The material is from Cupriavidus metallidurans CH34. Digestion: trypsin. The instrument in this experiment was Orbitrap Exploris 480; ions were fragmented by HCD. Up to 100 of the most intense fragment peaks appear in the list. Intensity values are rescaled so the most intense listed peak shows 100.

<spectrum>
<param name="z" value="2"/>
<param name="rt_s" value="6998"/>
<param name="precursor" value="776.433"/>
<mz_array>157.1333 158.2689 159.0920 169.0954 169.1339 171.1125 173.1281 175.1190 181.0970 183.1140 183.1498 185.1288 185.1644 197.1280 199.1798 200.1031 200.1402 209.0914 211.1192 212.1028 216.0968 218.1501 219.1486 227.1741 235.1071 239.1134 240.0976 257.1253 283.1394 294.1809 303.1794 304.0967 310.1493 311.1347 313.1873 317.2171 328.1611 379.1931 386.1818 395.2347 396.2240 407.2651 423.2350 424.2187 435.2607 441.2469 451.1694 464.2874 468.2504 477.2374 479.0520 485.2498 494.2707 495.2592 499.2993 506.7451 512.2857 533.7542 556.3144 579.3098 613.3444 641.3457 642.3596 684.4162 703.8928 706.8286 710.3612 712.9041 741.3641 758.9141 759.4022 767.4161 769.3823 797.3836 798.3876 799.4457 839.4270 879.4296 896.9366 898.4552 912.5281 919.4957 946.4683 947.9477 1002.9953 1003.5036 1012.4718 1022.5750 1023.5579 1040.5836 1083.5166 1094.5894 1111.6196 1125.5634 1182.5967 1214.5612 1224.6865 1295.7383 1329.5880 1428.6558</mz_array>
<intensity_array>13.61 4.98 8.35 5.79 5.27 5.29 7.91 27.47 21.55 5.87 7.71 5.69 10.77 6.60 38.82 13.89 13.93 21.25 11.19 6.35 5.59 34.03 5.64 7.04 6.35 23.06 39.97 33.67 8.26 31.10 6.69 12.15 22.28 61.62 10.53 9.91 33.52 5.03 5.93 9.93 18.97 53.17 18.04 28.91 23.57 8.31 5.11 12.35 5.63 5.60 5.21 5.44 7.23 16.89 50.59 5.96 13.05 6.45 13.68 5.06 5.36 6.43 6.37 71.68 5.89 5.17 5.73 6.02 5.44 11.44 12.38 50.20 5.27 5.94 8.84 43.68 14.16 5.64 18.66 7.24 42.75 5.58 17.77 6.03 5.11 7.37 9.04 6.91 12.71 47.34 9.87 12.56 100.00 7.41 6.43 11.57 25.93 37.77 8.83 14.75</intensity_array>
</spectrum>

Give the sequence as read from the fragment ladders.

At charge 2+, a precursor m/z of 776.433 gives a neutral mass of 1550.851 Da.

y ions, from the C-terminus, starting at water plus a proton (19.018):
y1 175.1190: +156.1012 = R
y2 303.1794: +128.0604 = Q
y4 499.2993: +196.1199 = perhaps P + V (order unknown)
y6 684.4162: +185.1169 = perhaps G + K (order unknown)
y7 799.4457: +115.0295 = D
y8 912.5281: +113.0824 = L/I
y9 1040.5836: +128.0555 = Q
y10 1111.6196: +71.0360 = A
y12 1295.7383: +184.1187 = perhaps A + L/I (order unknown)
Final y -> MH+: 256.12 = a mass that would fit Q + Q

b ladder from the N-terminus, baseline proton = 1.007:
b2 257.1253: +256.1180 = a mass that would fit Q + Q
b3 328.1611: +71.0358 = A
b4 441.2469: +113.0858 = L/I
b5 512.2857: +71.0388 = A

From these steps alone: {256.1180}ALAQLD{185.1169}{196.1199}QR. I and L are not distinguished.

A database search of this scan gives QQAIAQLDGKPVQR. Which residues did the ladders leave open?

QQ accounts for the 256.1180 gap (calc. 256.117).
GK accounts for the 185.1169 gap (calc. 185.116).
PV accounts for the 196.1199 gap (calc. 196.121).
Total: 1550.853 Da calculated, 1550.851 Da from the precursor.

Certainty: 99%
Marked peaks: 157.1333 -> internal AI-CO; 169.1339 -> internal PV-CO; 175.1190 -> y1; 185.1288 -> internal AI; 197.1280 -> internal PV; 200.1031 -> internal QA; 239.1134 -> b2-H2O; 240.0976 -> b2-NH3; 257.1253 -> b2; 303.1794 -> y2; 310.1493 -> b3-H2O; 311.1347 -> b3-NH3; 313.1873 -> internal QAI; 328.1611 -> b3; 423.2350 -> b4-H2O; 424.2187 -> b4-NH3; 441.2469 -> b4; 494.2707 -> b5-H2O; 495.2592 -> b5-NH3; 499.2993 -> y4; 512.2857 -> b5; 556.3144 -> y10^2+; 684.4162 -> y6; 703.8928 -> y13-NH3^2+; 799.4457 -> y7; 912.5281 -> y8; 1022.5750 -> y9-H2O; 1023.5579 -> y9-NH3; 1040.5836 -> y9; 1094.5894 -> y10-NH3; 1111.6196 -> y10; 1295.7383 -> y12